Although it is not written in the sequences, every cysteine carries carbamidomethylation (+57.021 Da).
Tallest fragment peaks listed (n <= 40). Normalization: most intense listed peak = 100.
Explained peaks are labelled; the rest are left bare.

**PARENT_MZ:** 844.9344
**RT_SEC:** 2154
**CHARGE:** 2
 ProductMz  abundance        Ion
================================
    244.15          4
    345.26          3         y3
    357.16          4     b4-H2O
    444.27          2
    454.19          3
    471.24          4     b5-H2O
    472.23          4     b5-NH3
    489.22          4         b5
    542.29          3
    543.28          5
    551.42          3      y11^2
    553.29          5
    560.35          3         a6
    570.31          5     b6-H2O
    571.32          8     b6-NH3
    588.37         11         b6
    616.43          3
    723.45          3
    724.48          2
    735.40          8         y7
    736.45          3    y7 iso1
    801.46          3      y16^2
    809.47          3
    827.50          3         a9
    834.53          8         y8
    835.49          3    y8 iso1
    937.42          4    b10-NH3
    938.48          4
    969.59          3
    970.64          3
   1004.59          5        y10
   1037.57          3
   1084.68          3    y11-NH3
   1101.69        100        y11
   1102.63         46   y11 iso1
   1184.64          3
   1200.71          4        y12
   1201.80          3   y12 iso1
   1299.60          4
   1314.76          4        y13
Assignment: SGTENVPGIVGFGEAVR (high, 99%)
Formula: C73H117N21O25
Monoisotopic mass: 1687.8529 Da
Mass error: +0.8 ppm
Intensity explained: 83%
Cleavages seen: 8 of 16
Order taken from the database: G2-E4, G8-I9, G11-E14, A15-R17

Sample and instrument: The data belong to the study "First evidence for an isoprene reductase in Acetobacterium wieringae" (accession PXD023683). Recorded for this sample: organism: enrichment culture (Acetobacterium wieringae and Comamonas sp.); material: cells; medium: H2/bicarbonate minimal medium; treatment: isoprene; time: 10 days. The sample was digested using trypsin. The instrument in this experiment was Orbitrap Fusion Lumos; ions were fragmented by HCD. Fragment tolerance: 0.5 m/z.